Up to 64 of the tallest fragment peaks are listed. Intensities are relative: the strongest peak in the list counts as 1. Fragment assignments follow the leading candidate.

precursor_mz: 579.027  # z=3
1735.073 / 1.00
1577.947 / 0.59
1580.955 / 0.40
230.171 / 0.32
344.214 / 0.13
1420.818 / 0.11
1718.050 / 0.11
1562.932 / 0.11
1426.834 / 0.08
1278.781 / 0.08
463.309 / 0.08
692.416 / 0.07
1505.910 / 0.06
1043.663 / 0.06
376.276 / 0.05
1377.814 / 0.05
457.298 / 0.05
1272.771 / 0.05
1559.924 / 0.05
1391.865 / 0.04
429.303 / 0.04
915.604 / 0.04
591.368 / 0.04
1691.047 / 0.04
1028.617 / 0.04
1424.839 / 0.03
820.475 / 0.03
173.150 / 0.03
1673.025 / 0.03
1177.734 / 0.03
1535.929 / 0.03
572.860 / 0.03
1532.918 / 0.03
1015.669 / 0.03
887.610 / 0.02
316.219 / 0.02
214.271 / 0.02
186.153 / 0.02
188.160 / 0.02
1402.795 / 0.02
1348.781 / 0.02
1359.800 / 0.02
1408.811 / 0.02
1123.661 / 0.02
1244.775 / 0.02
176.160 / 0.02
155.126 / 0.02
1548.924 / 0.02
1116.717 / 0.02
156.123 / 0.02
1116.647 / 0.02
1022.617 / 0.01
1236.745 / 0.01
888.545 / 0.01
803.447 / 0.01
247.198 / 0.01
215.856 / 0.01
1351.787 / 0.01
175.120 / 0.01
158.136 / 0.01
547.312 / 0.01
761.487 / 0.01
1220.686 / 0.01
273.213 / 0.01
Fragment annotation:
mz,ion
1735.07,p
230.17,cleaved tag
344.21,b1
1278.78,y7
463.31,y2
692.42,y4
1043.66,b5
376.28,y1
457.30,b2
1272.77,b7
1391.87,y8
429.30,a2
915.60,b4
591.37,y3
820.48,y5
1177.73,y6
572.86,b6++
1015.67,a5
887.61,a4
316.22,a1
1359.80,b8
1244.78,a7
803.45,y5-NH3
Candidate: [+229.1629]-NITK[+229.1629]QTQSK[+229.1629] - 99%
Chemical formula: C67[13C]12H138N17[15N]3O22
Monoisotopic mass: 1734.0608 Da
Explained intensity: 51%
Bond coverage: 8 of 8
Order not fixed by the main ion series: none

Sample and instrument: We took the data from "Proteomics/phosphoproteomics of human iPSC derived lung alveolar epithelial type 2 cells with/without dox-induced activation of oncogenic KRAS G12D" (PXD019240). The sample originates from Homo sapiens. Sample details: strain: iPSC line with NKX2-1 GFP and SFTPC tdTomato reporters; material: iPSC-derived alveolar epithelial type 2 cells; genotype: doxycycline-inducible KRAS G12D in AAVS1; extract: whole proteome; tmt mix: doxycycline vs vehicle. Protease: trypsin. The mass spectrometer used for acquisition was Q Exactive HF-X. These are deconvoluted peaks, so an ion of higher charge, the precursor included, can appear at its 1+ m/z.